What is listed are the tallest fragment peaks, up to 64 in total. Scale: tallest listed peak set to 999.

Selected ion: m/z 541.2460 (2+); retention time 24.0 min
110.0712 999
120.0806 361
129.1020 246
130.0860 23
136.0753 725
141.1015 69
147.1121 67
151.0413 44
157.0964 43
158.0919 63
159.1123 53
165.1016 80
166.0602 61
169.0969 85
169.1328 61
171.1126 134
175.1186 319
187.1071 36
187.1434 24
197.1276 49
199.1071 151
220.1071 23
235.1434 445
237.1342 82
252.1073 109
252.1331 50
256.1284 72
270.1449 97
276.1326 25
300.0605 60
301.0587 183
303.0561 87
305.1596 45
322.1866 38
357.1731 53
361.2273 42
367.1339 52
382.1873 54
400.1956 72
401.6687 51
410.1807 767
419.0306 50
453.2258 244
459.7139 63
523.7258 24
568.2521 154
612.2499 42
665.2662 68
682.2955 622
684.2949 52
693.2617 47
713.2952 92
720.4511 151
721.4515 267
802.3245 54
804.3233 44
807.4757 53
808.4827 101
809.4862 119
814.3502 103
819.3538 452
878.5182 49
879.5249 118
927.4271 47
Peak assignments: 110.07 = H immonium, 120.08 = F immonium, 136.08 = Y immonium, 158.09 = y(1)-NH3, 175.12 = y(1), 235.14 = a(2), 237.13 = internal VH, 252.11 = internal HN, 305.16 = y(2)-NH3, 322.19 = y(2), 367.13 = internal HND, 382.19 = b(3)-H2O, 400.20 = b(3), 401.67 = y(6)-NH3++, 410.18 = y(6)++, 453.23 = y(3), 459.71 = y(7)++, 568.25 = y(4), 665.27 = y(5)-NH3, 682.30 = y(5), 802.32 = y(6)-NH3, 819.35 = y(6)
Peptide call: YVHNDMFR (near certain)
Molecular formula: C48H68N14O13S; Calculated monoisotopic mass: 1080.4811 Da; Precursor error: -3.4 ppm; Explained intensity: 64%; Bond coverage: 7 of 7; Protein: Ras GTPase-activating protein-binding protein 2 (G3BP2, Q9UN86); Position in protein: 125-132; Organism: Homo sapiens; Precursor neutral mass: 1080.477 Da; Residues whose order the peaks leave open: none

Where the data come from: Sampled organism(s): Homo sapiens. Sample details: run type: fraction series; strain: HCCLM3; material: cells; health: hepatocellular carcinoma; method: Q Exactive, data-dependent LC-MS/MS. Fragmentation used: HCD.